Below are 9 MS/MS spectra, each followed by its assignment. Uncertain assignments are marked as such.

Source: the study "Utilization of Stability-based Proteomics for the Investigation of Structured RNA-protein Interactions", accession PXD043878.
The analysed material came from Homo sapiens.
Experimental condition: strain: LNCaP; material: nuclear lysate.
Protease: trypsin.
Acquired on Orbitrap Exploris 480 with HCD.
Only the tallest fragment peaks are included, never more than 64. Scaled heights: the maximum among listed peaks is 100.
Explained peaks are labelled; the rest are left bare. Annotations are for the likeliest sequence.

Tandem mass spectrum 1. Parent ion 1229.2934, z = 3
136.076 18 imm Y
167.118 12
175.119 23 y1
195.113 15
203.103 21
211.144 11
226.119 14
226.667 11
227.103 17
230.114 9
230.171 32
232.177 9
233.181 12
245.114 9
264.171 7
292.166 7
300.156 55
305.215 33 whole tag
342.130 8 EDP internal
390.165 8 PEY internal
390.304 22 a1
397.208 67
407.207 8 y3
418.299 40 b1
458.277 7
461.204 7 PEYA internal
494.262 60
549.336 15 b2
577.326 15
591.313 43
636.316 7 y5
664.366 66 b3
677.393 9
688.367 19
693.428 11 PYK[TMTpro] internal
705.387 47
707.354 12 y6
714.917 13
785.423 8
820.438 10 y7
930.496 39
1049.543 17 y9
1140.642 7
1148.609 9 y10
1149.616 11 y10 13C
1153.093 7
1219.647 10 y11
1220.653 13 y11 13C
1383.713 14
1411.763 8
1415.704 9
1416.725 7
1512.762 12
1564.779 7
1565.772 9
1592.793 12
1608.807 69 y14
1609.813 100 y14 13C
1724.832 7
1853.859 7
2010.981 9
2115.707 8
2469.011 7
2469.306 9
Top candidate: [TMTpro]-IMDPYK[TMTpro]ASYGVEDPEYAVTQLAQTTMR (90%)
Elemental formula: C151[13C]14H259N35[15N]4O51S2 | Organism: Homo sapiens | Measured neutral mass: 3684.858 Da

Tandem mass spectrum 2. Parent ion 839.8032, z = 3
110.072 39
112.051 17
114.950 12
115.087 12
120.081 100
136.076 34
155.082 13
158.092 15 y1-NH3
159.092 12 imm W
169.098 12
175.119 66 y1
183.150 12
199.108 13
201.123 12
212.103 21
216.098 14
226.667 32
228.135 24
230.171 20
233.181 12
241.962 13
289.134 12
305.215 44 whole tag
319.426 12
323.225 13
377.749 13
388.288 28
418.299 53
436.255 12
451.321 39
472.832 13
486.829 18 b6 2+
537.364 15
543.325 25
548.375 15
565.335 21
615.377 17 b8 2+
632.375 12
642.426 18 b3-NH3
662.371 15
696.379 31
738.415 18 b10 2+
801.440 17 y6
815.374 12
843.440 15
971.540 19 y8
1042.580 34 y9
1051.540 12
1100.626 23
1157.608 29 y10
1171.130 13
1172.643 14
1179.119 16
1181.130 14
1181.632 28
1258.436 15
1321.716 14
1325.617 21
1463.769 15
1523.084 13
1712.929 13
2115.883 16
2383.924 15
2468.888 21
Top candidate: [TMTpro]-RVVLLSQEMDAGLQAWQLR (90%)
Elemental formula: C105[13C]7H186N30[15N]2O31S | Organism: Homo sapiens | Measured neutral mass: 2516.388 Da

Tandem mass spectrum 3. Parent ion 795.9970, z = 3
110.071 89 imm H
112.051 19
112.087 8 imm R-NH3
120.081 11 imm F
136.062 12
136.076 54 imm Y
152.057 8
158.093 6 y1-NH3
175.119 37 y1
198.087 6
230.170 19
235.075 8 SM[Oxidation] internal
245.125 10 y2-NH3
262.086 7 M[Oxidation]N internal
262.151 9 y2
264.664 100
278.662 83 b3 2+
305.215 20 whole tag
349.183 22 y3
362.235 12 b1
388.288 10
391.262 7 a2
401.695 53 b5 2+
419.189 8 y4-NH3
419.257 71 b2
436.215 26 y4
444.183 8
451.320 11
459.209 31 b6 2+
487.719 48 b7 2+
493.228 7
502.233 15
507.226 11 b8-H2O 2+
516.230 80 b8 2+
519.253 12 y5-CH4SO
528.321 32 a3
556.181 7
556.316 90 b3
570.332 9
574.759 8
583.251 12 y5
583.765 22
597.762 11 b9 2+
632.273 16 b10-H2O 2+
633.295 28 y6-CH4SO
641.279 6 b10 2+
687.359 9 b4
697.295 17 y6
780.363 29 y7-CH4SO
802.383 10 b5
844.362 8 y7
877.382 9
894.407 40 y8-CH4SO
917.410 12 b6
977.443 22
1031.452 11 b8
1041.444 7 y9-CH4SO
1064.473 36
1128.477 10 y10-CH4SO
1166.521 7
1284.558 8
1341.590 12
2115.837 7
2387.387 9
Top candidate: [TMTpro]-GGHMDDGGYSM[Oxidation]NFNM[Oxidation]SSSR (99%)
Elemental formula: C89[13C]7H145N27[15N]2O36S3 | Measured neutral mass: 2384.969 Da

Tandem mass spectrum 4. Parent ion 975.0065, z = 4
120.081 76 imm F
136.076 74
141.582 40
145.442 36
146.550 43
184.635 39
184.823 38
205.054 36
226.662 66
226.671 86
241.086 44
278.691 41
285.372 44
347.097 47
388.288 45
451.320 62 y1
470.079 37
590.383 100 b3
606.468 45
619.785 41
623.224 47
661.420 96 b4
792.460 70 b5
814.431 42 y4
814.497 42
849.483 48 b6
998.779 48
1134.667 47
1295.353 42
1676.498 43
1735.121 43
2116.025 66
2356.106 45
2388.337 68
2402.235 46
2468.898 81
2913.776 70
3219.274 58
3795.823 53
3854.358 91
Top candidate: [TMTpro]-TAIAMGM[Oxidation]AQALGPDTPFTAIAGSEIFSLEM[Oxidation]SK[TMTpro] (60%); else anything else (40%)
Measured neutral mass: 3895.997 Da

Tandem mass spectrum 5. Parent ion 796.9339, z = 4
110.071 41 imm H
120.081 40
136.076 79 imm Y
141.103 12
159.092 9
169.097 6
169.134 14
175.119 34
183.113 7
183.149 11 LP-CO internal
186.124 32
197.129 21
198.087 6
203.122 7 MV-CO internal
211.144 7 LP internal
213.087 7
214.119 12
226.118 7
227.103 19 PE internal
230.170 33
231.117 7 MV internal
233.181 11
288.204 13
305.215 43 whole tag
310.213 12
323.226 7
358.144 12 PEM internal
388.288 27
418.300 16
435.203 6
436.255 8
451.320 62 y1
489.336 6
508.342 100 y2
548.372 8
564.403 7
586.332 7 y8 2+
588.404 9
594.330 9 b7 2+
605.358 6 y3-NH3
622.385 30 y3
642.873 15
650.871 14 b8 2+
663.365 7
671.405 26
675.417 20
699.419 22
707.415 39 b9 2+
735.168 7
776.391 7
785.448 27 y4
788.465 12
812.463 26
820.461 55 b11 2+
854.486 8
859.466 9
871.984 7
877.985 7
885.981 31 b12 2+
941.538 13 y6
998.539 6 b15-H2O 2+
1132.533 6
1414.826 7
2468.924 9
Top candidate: [TMTpro]-THLRDM[Oxidation]IILPEMVGSMVGVYNGK[TMTpro] (90%); else [TMTpro]-THLRDMIILPEMVGSM[Oxidation]VGVYNGK[TMTpro] (5%)
Elemental formula: C128[13C]14H236N32[15N]4O39S3 | Organism: Homo sapiens | Measured neutral mass: 3183.706 Da

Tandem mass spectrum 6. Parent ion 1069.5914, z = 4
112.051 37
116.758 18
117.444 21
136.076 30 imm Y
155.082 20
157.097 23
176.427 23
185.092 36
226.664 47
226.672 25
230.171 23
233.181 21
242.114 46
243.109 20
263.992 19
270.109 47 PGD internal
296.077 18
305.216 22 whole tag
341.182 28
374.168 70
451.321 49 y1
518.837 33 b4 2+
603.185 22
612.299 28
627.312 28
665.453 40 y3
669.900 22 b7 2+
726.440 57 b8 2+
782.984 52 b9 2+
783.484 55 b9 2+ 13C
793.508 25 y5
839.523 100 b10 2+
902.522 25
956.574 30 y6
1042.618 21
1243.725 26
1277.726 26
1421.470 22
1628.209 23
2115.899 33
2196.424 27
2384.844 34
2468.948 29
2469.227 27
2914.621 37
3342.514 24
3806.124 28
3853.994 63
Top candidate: [TMTpro]-LAK[TMTpro]DSNTILLPSNPGDVTSMVAQAMGVYGALTK[TMTpro] (90%)
Elemental formula: C170[13C]21H319N41[15N]6O57S2 | Organism: Homo sapiens | Measured neutral mass: 4274.336 Da

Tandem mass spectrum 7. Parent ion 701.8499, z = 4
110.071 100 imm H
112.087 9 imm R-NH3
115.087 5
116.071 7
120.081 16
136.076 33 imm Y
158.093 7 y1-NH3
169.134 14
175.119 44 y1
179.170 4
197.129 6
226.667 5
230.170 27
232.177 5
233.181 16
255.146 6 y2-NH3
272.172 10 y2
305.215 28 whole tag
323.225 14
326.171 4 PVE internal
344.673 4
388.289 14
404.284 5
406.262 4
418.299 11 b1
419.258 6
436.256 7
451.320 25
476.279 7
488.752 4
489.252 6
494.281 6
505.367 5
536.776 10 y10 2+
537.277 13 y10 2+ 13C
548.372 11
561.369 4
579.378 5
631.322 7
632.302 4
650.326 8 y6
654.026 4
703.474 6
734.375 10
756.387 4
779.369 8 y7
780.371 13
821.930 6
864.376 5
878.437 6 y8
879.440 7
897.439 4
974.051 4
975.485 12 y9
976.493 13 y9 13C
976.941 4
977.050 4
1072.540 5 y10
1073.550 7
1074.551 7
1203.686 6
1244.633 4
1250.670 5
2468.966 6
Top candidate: [TMTpro]-LM[Oxidation]ENMRNDIASHPPVEGSYAPR (55%); else [TMTpro]-LMENM[Oxidation]RNDIASHPPVEGSYAPR (35%)
Organism: Homo sapiens | Measured neutral mass: 2803.370 Da

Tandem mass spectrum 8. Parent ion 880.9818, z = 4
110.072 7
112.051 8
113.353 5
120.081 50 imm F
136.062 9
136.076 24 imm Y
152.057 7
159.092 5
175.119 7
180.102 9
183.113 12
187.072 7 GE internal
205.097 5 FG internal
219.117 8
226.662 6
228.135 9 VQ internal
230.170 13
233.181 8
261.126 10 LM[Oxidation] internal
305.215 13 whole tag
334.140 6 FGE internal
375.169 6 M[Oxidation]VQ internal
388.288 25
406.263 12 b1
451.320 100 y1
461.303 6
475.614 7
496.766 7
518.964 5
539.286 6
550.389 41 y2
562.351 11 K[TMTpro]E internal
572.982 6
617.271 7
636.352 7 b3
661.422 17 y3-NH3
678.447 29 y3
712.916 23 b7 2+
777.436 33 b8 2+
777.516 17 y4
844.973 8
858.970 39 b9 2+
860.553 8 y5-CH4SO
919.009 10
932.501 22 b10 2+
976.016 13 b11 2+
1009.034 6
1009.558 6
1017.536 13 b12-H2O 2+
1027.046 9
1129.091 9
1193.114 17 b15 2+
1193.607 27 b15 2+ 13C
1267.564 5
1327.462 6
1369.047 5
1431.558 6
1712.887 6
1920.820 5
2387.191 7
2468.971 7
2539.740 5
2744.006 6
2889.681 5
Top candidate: [TMTpro]-TTEQDLK[TMTpro]EYFSTFGEVLM[Oxidation]VQVK[TMTpro] (99%)
Elemental formula: C141[13C]21H257N29[15N]6O48S | Organism: Homo sapiens | Measured neutral mass: 3519.898 Da

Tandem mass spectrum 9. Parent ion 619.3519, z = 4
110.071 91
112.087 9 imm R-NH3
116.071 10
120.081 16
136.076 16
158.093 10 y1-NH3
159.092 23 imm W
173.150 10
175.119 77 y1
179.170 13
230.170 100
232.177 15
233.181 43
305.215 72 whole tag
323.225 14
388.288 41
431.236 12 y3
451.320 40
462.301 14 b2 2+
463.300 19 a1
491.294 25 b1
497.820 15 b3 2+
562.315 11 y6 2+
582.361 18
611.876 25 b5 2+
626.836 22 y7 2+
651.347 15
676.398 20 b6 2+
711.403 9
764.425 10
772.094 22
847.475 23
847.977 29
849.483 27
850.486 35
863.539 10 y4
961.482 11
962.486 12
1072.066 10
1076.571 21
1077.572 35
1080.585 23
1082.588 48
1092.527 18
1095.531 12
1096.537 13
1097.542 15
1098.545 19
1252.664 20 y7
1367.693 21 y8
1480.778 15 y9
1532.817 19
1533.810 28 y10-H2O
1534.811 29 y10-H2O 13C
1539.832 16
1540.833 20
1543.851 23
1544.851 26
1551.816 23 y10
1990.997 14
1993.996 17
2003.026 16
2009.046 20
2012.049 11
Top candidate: [TMTpro]-WK[TMTpro]ALDEMEK[TMTpro]QQR (99%)
Elemental formula: C91[13C]21H183N23[15N]6O30S | Organism: Homo sapiens | Measured neutral mass: 2473.378 Da